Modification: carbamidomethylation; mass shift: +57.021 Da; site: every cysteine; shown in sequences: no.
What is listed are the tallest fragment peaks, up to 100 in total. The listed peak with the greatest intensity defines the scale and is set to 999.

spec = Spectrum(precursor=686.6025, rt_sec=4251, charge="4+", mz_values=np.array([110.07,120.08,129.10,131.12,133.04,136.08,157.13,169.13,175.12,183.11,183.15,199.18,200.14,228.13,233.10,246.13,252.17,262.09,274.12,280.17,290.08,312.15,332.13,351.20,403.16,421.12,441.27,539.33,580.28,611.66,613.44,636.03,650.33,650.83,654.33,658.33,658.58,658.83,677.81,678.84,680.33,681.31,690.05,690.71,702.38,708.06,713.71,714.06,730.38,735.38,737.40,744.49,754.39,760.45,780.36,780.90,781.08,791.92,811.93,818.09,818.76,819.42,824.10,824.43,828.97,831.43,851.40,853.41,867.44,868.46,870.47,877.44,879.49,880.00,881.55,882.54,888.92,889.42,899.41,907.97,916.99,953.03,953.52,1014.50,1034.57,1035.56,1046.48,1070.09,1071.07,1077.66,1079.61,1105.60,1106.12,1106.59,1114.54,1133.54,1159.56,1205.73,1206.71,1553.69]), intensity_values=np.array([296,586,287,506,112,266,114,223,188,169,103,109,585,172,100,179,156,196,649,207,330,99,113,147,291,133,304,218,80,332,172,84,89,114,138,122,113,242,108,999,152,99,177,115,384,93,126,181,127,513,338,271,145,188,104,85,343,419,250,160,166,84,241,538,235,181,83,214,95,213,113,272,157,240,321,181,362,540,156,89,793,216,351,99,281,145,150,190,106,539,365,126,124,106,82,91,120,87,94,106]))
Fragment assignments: 110.07 [H immonium] | 120.08 [F immonium] | 133.04 [C(cam) immonium] | 136.08 [Y immonium] | 175.12 [y1] | 246.13 [a2] | 274.12 [b2] | 332.13 [int. EMA] | 403.16 [b3] | 441.27 [y7 2+] | 539.33 [y9 2+] | 613.44 [y5] | 658.33 [y22 4+] | 658.58 [y22 4+ 13C] | 658.83 [y22 4+ 13C2] | 690.05 [y17 3+] | 737.40 [y19 3+] | 744.49 [y6] | 760.45 [y13 2+] | 781.08 [y20 3+] | 824.10 [y21 3+] | 824.43 [y21 3+ 13C] | 828.97 [y14 2+] | 877.44 [y22 3+] | 879.49 [y15 2+] | 880.00 [y15 2+ 13C] | 881.55 [y7] | 953.03 [y16 2+] | 953.52 [y16 2+ 13C] | 1034.57 [y17 2+] | 1070.09 [y18 2+] | 1077.66 [y9] | 1105.60 [y19 2+] | 1205.73 [y10]
Best hit: ICEMAAYFTHSNLQPVHMILVLR
Confidence: 99%
Competing matches: none in contention
Chemical formula: C123H195N33O32S3
Calculated monoisotopic mass: 2742.3808 Da
Intensity explained: 40%
Bonds covered: 16 of 22
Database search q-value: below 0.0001
Source protein: Coatomer subunit alpha (COPA, P53621)
Measured neutral mass: 2742.381 Da
Order not fixed by the main ion series: S11-L13, P15-V16, I19-L22

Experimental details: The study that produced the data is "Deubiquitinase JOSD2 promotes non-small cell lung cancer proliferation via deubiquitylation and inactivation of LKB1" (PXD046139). Derived from Homo sapiens. The sample: material: cell lysate affinity pull-down. The sample was digested using trypsin. MS/MS on Q Exactive Plus, fragmentation by HCD.